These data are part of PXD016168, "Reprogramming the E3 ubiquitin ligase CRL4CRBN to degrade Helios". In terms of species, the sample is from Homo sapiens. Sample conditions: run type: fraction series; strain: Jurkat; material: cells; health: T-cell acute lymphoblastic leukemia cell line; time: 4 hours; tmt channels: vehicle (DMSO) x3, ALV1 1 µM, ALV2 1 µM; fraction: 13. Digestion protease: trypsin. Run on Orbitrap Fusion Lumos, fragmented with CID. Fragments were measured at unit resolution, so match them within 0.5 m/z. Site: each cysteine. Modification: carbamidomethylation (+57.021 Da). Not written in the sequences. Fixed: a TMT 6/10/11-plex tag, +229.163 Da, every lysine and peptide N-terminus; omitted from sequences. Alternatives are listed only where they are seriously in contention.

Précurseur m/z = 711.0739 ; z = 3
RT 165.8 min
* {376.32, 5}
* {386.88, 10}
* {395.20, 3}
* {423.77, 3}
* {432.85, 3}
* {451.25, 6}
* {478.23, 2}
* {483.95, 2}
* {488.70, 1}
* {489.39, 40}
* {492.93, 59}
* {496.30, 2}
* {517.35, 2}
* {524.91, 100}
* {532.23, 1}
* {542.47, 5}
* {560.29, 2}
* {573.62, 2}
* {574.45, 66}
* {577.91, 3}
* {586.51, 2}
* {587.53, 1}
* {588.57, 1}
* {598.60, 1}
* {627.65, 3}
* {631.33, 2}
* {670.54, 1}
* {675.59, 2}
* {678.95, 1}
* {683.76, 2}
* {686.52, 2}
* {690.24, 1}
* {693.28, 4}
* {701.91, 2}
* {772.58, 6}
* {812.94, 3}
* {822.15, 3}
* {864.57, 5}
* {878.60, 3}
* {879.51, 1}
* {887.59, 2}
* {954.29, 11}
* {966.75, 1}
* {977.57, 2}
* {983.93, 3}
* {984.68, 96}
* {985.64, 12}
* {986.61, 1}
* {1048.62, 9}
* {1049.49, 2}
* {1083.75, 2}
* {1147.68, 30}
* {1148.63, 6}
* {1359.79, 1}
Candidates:
- SEAPSYIAVPDPSVLK, secure
Mods: only the fixed ones | Formula: C92[13C]8H161N19[15N]2O29 | Error: +1.0 ppm | Source protein: Sex comb on midleg-like protein 2 (SCML2, Q9UQR0) | Residues: 606-621 | Species: Homo sapiens
Assigned peaks: 376.32 (y1) | 489.39 (y2) | 772.58 (y5) | 386.88 (y5^2) | 887.59 (y6) | 984.68 (y7) | 492.93 (y7^2) | 1083.75 (y8) | 542.47 (y8^2) | 577.91 (y9^2) | 517.35 (b3) | 864.57 (b6) | 977.57 (b7) | 1048.62 (b8) | 524.91 (b8^2) | 1147.68 (b9) | 574.45 (b9^2) | 1359.79 (b11) | 822.15 (b14^2) | 878.60 (b15^2) | 812.94 (b14-H2O^2) | 985.64 (y7 13C) | 1049.49 (b8 13C) | 1148.63 (b9 13C)